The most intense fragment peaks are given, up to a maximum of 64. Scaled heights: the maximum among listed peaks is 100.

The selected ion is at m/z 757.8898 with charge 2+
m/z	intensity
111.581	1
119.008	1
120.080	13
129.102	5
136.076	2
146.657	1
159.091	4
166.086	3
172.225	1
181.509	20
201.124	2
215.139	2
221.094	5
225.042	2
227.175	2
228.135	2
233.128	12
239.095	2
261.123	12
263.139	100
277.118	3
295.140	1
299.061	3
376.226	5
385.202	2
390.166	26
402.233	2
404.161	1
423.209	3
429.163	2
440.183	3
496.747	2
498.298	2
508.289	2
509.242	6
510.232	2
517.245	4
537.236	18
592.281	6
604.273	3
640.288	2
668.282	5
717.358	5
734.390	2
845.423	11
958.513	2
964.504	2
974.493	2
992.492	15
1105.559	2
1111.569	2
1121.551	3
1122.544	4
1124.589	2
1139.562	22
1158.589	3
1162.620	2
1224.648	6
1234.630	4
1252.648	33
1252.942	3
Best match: KC(+57.02)DISLQFFLPF, 99%
PTMs: carbamidomethylation on C2; Formula: C73H107N15O18S; Calculated monoisotopic mass: 1513.7639 Da; Mass error: +0.7 ppm; Organism: Homo sapiens; Precursor neutral mass: 1513.765 Da; Peptide ends: one end was not made by the enzyme; Order not fixed by the main ion series: K1-D3
Peaks accounted for: 263.139 [y2+], 1252.648 [b10+], 1139.562 [b9+], 992.492 [b8+], 120.080 [Imm-F], 845.423 [b7+], 1224.648 [a10+], 376.226 [y3+], 717.358 [b6+], 1234.630 [b10-H2O+], 517.245 [b4+], 1122.544 [b9-NH3+], 423.209 [b7++], 1121.551 [b9-H2O+], 166.086 [y1+], 604.273 [b5+], 1111.569 [a9+], 496.747 [b8++], 974.493 [b8-H2O+], 201.124 [internal-IS], 404.161 [b3+]

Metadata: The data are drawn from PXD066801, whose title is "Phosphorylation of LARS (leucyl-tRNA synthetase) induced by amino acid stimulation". The biological material was derived from Homo sapiens. The study asks which post-translational modifications leucyl-tRNA synthetase (LARS) acquires when cells are stimulated with amino acids, linked to its lysosomal, mTORC1-activating role. FLAG-tagged LARS expressed in HEK293T cells was affinity-purified after 24 h amino acid starvation or after 1 h amino acid restimulation, and the LARS gel band was analysed for phosphorylation. The sample: strain: HEK293T; material: cells; genotype: overexpression of FLAG-tagged LARS; extract: anti-FLAG affinity purification, in-gel digest of LARS band. Proteins were digested with trypsin. MS used: Orbitrap Eclipse.